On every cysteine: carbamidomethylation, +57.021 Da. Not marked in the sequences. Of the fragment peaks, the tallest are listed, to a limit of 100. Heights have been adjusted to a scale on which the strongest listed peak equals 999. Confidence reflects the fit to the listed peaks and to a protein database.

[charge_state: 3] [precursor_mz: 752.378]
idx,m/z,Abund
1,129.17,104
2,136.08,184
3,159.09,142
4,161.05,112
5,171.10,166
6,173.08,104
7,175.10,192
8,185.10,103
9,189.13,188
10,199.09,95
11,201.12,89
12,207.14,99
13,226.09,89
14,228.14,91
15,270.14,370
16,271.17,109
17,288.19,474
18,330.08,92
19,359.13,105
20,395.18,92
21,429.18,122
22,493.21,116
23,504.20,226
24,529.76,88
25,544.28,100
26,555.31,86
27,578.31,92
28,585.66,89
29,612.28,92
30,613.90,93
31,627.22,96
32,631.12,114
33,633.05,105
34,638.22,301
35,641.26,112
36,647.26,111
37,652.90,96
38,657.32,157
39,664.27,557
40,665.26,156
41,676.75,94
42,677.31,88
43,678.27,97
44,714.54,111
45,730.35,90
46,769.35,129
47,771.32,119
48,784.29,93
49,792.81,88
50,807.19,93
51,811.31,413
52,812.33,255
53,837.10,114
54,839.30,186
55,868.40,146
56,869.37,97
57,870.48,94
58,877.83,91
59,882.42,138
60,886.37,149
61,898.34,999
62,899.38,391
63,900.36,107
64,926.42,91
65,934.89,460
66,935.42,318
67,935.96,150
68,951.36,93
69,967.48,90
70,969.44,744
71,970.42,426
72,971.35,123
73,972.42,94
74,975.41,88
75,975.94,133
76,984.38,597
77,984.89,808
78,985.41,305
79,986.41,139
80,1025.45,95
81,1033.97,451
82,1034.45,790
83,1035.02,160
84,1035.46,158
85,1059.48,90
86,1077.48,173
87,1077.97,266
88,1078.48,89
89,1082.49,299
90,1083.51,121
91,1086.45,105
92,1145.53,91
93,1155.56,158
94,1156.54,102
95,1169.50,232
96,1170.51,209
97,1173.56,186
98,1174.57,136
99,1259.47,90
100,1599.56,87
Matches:
1. TSVVNRPQGFSLASFCSEIR, 0.99
Calculated mass: 2254.1165 Da | Matched intensity: 54% | Protein's organism: Trichodesmium erythraeum | Observed mass: 2254.112 Da | Stretches of unproven order: P7-Q8, G9-F10, S17-E18
Assignments:
- y7, 898.34
- y18++, 1034.45
- y8, 969.44
- y17++ or b18++, 984.38
- y5, 664.27
- y2, 288.19
- y16++, 934.89
- y8 13C, 970.42
- y6, 811.31
- y7 13C, 899.38
- y2-H2O or b3-H2O, 270.14
- y9, 1082.49
- y19++, 1077.97
- y6 13C, 812.33
- y10, 1169.50
- y4, 504.20
- y10 13C, 1170.51
- y1, 175.10
- b2, 189.13
- b11, 1173.56
- b11-H2O, 1155.56
- b6, 657.32
- y5 13C, 665.26
- b8, 882.42
- b11 13C, 1174.57
- y9 13C, 1083.51
- a2, 161.05
- y5-NH3, 647.26
- b10, 1086.45
- b11-H2O 13C, 1156.54
- b10++, 544.28
- y8-H2O, 951.36
- b11-H2O++, 578.31
- y15++, 877.83
- y15+++ or y10++, 585.66
- b18-H2O++ or y17-H2O++, 975.41

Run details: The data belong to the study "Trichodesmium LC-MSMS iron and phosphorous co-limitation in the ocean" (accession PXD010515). The material is from Trichodesmium erythraeum IMS101. Experimental condition: strain: IMS101. Digest: trypsin. Which instrument? Orbitrap Fusion. Fragment masses are of low resolution, good to about 0.5 m/z.